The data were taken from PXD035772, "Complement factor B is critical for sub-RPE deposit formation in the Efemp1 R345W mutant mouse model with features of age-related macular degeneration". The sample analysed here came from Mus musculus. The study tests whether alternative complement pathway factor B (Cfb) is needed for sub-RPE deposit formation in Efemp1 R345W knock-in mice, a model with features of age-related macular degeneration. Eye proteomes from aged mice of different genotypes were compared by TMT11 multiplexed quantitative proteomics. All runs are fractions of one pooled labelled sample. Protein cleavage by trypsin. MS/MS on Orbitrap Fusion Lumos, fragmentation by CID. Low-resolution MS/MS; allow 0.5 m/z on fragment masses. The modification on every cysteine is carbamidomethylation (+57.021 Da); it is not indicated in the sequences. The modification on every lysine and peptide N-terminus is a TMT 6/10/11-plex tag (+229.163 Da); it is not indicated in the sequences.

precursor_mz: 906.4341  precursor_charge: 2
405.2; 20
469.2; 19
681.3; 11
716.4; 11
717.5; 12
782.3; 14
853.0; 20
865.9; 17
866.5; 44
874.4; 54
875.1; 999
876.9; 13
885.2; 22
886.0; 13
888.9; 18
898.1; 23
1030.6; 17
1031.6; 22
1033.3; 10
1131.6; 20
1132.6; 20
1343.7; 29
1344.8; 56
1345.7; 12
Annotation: 469.2 y3+; 681.3 y5+; 716.4 b5+; 1030.6 b8+; 1131.6 b9+; 1343.7 b11+
Candidate peptides:
  GLNAMANETPDFM[+15.9949]R	90%
Calculated monoisotopic mass: 1810.8545 Da | Matched intensity: 7% | Bond coverage: 4 of 13 | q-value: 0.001